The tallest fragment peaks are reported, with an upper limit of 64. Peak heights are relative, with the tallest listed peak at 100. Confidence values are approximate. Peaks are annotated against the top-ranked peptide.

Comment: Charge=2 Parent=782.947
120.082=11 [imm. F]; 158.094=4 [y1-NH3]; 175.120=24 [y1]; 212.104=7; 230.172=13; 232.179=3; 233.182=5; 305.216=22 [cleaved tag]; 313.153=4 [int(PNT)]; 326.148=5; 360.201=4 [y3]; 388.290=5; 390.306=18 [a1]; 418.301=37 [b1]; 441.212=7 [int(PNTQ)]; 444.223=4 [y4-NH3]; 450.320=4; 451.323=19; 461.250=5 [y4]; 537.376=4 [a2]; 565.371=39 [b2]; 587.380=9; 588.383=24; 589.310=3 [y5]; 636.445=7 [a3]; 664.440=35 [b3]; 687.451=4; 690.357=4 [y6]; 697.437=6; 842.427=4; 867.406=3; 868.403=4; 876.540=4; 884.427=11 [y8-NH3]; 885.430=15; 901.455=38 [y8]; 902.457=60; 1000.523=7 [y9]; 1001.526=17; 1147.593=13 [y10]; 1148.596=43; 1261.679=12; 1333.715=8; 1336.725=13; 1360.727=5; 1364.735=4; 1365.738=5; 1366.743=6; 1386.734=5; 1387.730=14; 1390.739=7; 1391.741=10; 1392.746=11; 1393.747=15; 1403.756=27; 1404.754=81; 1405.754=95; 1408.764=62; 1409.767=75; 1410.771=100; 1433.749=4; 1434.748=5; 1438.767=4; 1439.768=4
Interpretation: (+304.21)-LFVPNTQTGQR 99%
Modifications: a TMTpro tag on the N-terminus
Molecular formula: C63[13C]7H114N18[15N]2O20
Explained intensity: 27%
Protein: Inositol polyphosphate 5-phosphatase OCRL (Ocrl, Q6NVF0)
Location: 208-218
Precursor neutral mass: 1563.879 Da

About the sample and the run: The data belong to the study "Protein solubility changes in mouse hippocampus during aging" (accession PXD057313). Sample: Mus musculus. The sample: run type: fraction series; material: hippocampus; fraction: 15. Digestion: trypsin. Mass spectrometer: Orbitrap Exploris 480. Fragmentation method: HCD.